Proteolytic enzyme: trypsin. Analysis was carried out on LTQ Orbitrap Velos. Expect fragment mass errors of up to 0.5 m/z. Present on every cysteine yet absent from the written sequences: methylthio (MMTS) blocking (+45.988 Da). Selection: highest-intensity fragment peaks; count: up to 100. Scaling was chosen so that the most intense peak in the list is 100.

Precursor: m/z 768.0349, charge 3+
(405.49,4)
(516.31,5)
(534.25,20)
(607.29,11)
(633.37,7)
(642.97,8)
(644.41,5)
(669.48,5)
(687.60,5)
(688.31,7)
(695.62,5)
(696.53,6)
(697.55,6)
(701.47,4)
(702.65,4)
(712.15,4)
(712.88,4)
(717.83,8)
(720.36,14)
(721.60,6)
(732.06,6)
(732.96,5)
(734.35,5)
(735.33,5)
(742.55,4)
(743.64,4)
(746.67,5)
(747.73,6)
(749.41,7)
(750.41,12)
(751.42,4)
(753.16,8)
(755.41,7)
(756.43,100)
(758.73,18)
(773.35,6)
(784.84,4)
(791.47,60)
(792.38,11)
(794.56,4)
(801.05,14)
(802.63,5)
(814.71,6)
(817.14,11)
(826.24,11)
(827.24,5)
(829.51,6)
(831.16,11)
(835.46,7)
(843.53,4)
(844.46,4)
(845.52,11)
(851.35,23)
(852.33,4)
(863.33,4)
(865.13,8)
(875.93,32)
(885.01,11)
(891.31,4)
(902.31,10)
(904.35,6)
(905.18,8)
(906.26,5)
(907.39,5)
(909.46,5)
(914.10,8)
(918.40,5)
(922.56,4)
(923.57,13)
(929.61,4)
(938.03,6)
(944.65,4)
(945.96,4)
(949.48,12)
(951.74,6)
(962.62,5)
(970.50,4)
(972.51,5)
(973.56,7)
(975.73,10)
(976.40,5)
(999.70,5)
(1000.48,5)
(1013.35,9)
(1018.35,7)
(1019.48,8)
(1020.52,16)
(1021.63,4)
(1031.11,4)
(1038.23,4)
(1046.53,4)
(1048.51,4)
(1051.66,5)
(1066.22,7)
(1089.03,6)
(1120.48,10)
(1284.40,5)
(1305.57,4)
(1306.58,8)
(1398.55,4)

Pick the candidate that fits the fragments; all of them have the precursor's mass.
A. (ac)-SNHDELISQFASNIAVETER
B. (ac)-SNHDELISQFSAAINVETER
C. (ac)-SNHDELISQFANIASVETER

The answer is C, (ac)-SNHDELISQFANIASVETER. b and y ion matches: 17 for A, 14 for B and 19 for C.

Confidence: high
Peaks accounted for: y4 at 534.25, b10^2 or b5-H2O at 607.29, y5 at 633.37, b11^2 at 642.97, y6 at 720.36, b13^2 at 756.43, y7 at 791.47, y7 isotope at 792.38, b7 at 851.35, b7 isotope at 852.33, b16-H2O^2 at 875.93, b16^2 at 885.01, b17^2 at 949.48, b9-H2O at 1048.51, b12 at 1398.55